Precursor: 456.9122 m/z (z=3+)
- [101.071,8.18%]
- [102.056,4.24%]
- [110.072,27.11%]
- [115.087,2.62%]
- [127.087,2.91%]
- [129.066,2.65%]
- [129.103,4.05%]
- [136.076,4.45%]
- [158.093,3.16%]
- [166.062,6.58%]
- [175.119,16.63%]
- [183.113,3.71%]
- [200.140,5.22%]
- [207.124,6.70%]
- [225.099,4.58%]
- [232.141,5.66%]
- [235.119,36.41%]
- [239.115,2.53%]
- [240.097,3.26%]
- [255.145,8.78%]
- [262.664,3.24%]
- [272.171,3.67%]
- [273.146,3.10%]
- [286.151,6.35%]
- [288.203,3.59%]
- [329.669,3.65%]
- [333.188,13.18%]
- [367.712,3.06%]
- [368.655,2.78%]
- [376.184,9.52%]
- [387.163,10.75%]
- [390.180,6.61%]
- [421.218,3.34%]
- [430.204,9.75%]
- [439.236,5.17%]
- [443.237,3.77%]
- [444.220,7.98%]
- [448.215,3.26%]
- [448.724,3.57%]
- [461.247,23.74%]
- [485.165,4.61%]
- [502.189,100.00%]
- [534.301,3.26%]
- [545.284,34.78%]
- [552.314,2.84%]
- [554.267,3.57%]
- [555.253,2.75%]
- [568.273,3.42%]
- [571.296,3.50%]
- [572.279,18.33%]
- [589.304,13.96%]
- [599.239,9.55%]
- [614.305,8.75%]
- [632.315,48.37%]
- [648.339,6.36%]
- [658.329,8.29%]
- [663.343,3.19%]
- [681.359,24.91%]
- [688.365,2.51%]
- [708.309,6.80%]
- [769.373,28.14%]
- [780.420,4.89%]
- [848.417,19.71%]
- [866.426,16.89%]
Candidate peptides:
1) LTHSLEVQQTGR	high
Explained intensity: 30%
Cleavages seen: 7 of 11
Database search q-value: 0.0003
Protein's organism: Pseudomonas aeruginosa
Observed mass: 1367.715 Da
Marked peaks: 101.071 -> Imm-Q, 102.056 -> Imm-E, 110.072 -> Imm-H, 158.093 -> y1-NH3, 175.119 -> y1, 232.141 -> y2, 286.151 -> y5-H2O²⁺, 333.188 -> y3, 421.218 -> b4-H2O, 443.237 -> y4-H2O, 444.220 -> y4-NH3, 461.247 -> y4, 534.301 -> b5-H2O, 552.314 -> b5, 571.296 -> y5-H2O, 572.279 -> y5-NH3, 589.304 -> y5, 663.343 -> b6-H2O, 681.359 -> b6, 780.420 -> b7

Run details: The specimen is from Pseudomonas aeruginosa BWHPSA046. Experimental condition: strain: PAO1; material: total cell lysate; extract: streptavidin enrichment of desthiobiotin-clicked proteins. Digestion was done with trypsin. The peptides were measured on Q Exactive Plus. The software merged each recognised isotope cluster into one peak at charge 1.